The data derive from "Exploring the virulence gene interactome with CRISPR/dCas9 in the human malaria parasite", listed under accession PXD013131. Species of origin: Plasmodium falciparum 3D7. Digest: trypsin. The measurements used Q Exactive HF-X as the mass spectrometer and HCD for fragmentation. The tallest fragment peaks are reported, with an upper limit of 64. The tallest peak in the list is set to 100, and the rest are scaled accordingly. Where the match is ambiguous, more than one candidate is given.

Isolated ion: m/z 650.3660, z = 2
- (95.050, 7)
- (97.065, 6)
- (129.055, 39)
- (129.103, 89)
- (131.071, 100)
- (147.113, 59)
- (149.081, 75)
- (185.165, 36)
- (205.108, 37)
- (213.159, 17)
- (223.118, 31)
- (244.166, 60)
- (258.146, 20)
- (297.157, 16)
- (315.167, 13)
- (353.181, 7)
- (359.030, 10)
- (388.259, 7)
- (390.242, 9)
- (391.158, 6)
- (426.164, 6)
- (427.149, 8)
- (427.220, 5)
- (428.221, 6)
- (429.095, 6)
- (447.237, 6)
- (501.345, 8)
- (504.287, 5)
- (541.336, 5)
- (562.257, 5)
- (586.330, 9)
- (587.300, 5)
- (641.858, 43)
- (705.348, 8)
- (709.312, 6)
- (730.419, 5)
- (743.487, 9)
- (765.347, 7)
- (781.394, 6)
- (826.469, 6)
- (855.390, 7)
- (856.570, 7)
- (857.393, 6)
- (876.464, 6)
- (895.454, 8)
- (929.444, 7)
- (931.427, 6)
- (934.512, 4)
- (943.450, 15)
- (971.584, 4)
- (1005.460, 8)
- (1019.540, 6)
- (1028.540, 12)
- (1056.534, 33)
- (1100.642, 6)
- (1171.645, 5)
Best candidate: QAEDLNKLLQK - high, 99%
Modifications: none | Elemental formula: C56H98N16O19 | Explained intensity: 30% | Bond coverage: 7 of 10 | From protein: Adenylate kinase 1 (AK1, Q8IJV6) | Species: Plasmodium falciparum | Precursor neutral mass: 1298.717 Da | Order not shown by the fragments: Q1-A2, N6-K7, L9-Q10
Fragment matches: 129.103 = y1-H2O+, 147.113 = y1+, 258.146 = y2-NH3+, 388.259 = y3+, 426.164 = b4-H2O+, 427.149 = b4-NH3+, 501.345 = y4+, 504.287 = b9-H2O++, 641.858 = precursor-NH3++, 743.487 = y6+, 781.394 = b7-H2O+, 856.570 = y7+, 895.454 = b8-NH3+, 971.584 = y8+, 1100.642 = y9+